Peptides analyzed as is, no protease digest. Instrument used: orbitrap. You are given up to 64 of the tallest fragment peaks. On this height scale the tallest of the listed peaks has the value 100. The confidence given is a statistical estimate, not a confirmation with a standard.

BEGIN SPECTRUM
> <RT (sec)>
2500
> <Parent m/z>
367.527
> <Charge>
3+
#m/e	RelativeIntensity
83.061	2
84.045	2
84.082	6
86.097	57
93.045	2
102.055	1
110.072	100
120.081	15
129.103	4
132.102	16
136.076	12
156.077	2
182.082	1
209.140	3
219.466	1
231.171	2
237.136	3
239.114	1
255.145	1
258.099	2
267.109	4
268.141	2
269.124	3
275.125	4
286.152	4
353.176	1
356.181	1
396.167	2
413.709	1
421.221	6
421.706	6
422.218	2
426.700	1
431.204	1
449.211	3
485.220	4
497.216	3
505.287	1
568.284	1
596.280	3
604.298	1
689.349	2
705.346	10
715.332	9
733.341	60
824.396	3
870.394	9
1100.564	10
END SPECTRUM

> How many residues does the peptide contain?
8 residues.

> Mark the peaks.
immonium H: 110.072
b5: 733.341
immonium L/I: 86.097
y1: 132.102
immonium F: 120.081
immonium Y: 136.076
parent: 1100.564
a5: 705.346
b5-H2O: 715.332
b6: 870.394
a3: 421.221
b2: 286.152
HH internal: 275.125
b3: 449.211
b4: 596.280
b2-NH3: 269.124
HV-CO internal: 209.140
HV internal: 237.136
immonium E-H2O: 84.045
y2: 231.171
b2-H2O: 268.141
RYFH internal: 604.298
y4: 505.287
a1: 102.055
b3-H2O: 431.204
b6-H2O 2+: 426.700
a4: 568.284

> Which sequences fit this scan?
ERYFHHVL
P(correct): 99%
Next best: none found

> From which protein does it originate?
Tetratricopeptide repeat protein 21B (TTC21B, Q7Z4L5), residues 16 to 23.

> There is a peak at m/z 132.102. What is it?
Peak m/z 132.102 -> y1: the last residue (L), charge 1+.